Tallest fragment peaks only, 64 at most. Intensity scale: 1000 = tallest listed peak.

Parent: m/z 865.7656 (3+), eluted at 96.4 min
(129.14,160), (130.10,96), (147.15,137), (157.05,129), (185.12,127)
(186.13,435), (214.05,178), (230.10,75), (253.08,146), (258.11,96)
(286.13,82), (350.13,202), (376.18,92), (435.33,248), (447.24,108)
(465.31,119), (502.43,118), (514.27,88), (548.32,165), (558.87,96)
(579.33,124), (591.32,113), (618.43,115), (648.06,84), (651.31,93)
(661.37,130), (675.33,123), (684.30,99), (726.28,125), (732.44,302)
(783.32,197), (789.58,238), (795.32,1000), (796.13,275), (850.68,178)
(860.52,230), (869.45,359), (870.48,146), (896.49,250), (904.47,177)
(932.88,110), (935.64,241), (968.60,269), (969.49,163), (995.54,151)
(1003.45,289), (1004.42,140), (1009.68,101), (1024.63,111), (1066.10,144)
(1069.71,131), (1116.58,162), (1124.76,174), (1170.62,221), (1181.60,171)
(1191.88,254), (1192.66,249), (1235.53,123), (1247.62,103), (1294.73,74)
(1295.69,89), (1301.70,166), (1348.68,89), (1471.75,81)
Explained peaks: y1-H2O (129.14), y1 (147.15), a2 (186.13), b2 (214.05), y8^2 (502.43), y9^2 (558.87), b10^2 (618.43), y5 (675.33), b6-H2O (684.30), y7 (904.47), y8 (1003.45), y8 M+1 (1004.42), y9 (1116.58), y19^2 (1191.88), b10 (1235.53), y10 (1247.62), b11 (1348.68)
Best hit: NVEEETKYIELMIVNDHLMFK, probability 90%
Elemental formula: C116H183N27O36S2
Error: -0.4 ppm
Explained intensity: 25%
Bond coverage: 8 of 20
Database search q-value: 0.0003
Observed mass: 2594.275 Da

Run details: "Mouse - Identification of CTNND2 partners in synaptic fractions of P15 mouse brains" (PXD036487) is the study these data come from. Material from Mus musculus was analysed. The sample: strain: Swiss; material: brain synaptic membrane fraction; time: postnatal day 15. The enzyme used for digestion was trypsin. Precursors were fragmented using HCD; instrument: Orbitrap Fusion. The fragment scans are low resolution (about ±0.5 m/z).